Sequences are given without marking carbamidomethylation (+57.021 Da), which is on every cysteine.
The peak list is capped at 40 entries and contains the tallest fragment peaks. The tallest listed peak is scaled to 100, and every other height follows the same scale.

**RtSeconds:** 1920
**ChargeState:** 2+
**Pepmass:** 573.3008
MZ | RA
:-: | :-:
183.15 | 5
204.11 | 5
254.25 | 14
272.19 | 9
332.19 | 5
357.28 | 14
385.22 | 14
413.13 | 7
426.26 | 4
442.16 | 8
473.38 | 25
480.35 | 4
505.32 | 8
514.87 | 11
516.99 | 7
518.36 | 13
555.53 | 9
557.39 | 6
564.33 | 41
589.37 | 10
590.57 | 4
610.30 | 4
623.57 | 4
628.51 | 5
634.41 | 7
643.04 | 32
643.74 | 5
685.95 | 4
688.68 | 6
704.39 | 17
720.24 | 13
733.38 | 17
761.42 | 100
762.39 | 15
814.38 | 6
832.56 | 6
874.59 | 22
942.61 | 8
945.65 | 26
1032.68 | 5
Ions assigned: 204.11 y2 +GK | 332.19 y3 +Q | 518.36 y4 +W | 589.37 y5 +A | 704.39 y6 +D | 761.42 y7 +G | 874.59 y8 +L | 945.65 y9 +A | 473.38 y9++ | 1032.68 y10 +S | 516.99 y10++ | 272.19 b3 +LSA | 385.22 b4 +L | 442.16 b5 +G | 557.39 b6 +D | 628.51 b7 +A | 814.38 b8 +W | 942.61 b9 +Q | 183.15 b2-H2O | 254.25 b3-H2O | 610.30 b7-H2O | 357.28 a4 | 564.33 precursor-H2O++ | 590.57 y5 13C | 762.39 y7 13C
Proposed sequence: LSALGDAWQGK [very strong]
Modified residues: none
Formula: C51H80N14O16
Theoretical neutral mass: 1144.5877 Da
Mass error: -0.5 ppm
Explained intensity: 74%
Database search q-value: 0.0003
Protein: Uncharacterized protein YfjA (yfjA, O31558)

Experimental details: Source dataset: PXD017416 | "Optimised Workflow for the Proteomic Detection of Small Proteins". This sample is of Bacillus subtilis subsp. subtilis str. 168 origin. Conditions of this sample: strain: 168 trp+; material: cells (intracellular proteins); extract: Arg-C digest; method: LTQ Orbitrap Elite, CID. Fragmentation was done with CID. Expect fragment mass errors of up to 0.5 m/z.